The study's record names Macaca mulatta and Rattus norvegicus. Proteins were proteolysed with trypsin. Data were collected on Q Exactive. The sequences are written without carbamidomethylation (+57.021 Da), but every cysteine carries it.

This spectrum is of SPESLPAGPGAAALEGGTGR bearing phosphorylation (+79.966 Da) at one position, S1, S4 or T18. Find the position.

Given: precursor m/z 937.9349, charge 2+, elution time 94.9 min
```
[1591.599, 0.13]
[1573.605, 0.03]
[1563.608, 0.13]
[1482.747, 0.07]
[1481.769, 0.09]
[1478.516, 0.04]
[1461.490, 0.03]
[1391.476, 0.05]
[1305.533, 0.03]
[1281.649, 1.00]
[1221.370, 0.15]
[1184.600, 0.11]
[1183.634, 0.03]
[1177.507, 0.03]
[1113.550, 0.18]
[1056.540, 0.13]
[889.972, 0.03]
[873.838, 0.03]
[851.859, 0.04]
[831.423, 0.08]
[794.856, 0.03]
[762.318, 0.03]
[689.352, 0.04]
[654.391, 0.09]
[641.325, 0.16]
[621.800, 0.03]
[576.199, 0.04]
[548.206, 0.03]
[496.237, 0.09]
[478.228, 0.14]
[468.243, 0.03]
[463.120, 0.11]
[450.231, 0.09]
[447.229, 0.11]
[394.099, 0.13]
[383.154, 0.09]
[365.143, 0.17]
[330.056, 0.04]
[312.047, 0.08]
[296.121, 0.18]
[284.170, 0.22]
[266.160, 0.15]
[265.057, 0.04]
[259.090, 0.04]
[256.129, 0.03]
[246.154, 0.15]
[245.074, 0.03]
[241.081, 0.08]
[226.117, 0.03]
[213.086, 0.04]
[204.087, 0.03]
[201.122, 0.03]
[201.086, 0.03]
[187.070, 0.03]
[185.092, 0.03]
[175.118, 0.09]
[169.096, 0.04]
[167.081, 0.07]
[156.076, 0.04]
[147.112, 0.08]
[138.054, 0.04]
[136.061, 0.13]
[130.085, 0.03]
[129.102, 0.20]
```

Judged by b2 at 265.057, b3 at 394.099 and y17 at 1481.769, the fit is to S1 and not to S4. The site that agrees with y15++ at 641.325, y13 at 1113.550 and y15 at 1281.649 is S1 and not T18. The modification is on S1: S(+79.97)PESLPAGPGAAALEGGTGR.

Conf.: very strong
Annotation:
* 167.081 = b2-H3PO4
* 169.096 = int. PA
* 175.118 = y1
* 187.070 = int. EG
* 201.122 = int. SL
* 226.117 = int. PAG
* 265.057 = b2
* 296.121 = b3-H3PO4
* 383.154 = b4-H3PO4
* 394.099 = b3
* 447.229 = y5
* 463.120 = b4-H2O
* 496.237 = b5-H3PO4
* 576.199 = b5-H2O
* 641.325 = y15++
* 689.352 = y7
* 762.318 = b7
* 831.423 = y9
* 1056.540 = y12
* 1113.550 = y13
* 1184.600 = y14
* 1281.649 = y15
* 1481.769 = y17